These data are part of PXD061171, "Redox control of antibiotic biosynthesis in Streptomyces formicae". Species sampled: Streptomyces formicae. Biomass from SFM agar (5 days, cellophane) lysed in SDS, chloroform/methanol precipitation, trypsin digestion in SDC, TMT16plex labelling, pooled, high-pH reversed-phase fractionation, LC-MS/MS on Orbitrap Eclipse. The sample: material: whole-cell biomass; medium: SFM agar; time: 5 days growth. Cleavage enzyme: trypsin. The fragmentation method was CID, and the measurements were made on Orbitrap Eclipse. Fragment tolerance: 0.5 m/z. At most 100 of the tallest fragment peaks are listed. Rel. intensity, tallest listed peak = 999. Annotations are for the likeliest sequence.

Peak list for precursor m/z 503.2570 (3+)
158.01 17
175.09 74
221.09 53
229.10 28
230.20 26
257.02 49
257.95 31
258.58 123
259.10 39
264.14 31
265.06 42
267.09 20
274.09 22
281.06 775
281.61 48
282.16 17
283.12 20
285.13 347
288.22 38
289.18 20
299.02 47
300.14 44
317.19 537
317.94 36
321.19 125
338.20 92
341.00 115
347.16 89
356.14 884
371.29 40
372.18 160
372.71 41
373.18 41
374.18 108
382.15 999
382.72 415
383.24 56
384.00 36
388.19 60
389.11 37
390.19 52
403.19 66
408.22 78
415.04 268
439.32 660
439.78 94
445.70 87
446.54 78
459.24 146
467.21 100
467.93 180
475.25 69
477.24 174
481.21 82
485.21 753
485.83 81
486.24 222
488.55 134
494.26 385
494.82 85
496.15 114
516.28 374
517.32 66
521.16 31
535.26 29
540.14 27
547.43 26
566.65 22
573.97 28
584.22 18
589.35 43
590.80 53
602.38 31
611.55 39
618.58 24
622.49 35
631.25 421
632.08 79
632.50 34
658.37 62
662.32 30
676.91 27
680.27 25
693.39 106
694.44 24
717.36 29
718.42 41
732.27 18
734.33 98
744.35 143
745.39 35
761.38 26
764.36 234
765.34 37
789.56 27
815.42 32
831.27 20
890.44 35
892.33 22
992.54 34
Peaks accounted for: y1 +R = 175.09, y4 +PED = 516.28, y4^2 = 258.58, y5 +D = 631.25, y6 +L = 744.35, y6^2 = 372.71, y7 +A = 815.42, y7^2 = 408.22, b2 +[TMTpro]-TE = 535.26, b4 +SA = 693.39, b5 +A = 764.36, b5^2 = 382.72, b6^2 +L = 439.32, b7 +D = 992.54, y5 iso1 = 632.08, b4 iso1 = 694.44, y6 iso1 = 745.39, b5 iso1 = 765.34
Interpretation: [TMTpro]-TESAALDPEDR
Certainty: 90%
Modified residues: a TMTpro tag on the N-terminus
Molecular formula: C56[13C]7H103N15[15N]2O25
Explained intensity: 24%
From protein: Cytidine deaminase (KY5_2649c, A0A291Q856)
Organism: Streptomyces formicae
Order not fixed by the main ion series: T1-E2, S3-A4, P8-D10